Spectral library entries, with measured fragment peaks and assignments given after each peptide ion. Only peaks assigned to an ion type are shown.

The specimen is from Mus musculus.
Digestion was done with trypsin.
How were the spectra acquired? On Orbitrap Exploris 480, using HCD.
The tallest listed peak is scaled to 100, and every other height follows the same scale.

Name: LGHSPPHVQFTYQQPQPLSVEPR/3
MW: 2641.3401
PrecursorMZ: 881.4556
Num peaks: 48
110.071 7 imm H
136.076 3 imm Y
225.100 4 HS internal
226.119 18 QP internal
257.125 3 QQ internal
272.171 18 y2+
292.129 3 YQ internal
308.172 11 b3+
395.205 14 b4+
399.228 6 y7++
401.215 4 y3+
477.249 5 b9++
511.784 12 y9++
550.781 7 b10++
566.810 5 y10-H2O++
587.313 11 y5+
592.303 9 b11-H2O++
601.306 8 b11++
631.338 3 y11-NH3++
673.835 10 b12-H2O++
682.838 10 b12++
700.406 3 y6+
726.357 8 b7+
737.870 4 b13-H2O++
738.365 6 b13-NH3++
746.872 20 b13++
797.450 67 y7+
801.900 5 b14-H2O++
802.391 9 b14-NH3++
810.899 30 b14++
825.435 6 b8+
914.950 3 b16-NH3++
923.448 5 b16++
925.506 6 y8+
953.500 6 b9+
1022.562 100 y9+
1100.567 3 b10+
1124.579 8 y19++
1133.592 5 y10-NH3+
1150.623 13 y10+
1183.621 4 b11-H2O+
1201.617 4 b11+
1261.677 3 y11-NH3+
1278.674 7 y11+
1364.665 7 b12+
1492.733 7 b13+
1493.740 7 b13+ isotope
1620.782 15 b14+
Estimated confidence: near certain, 99%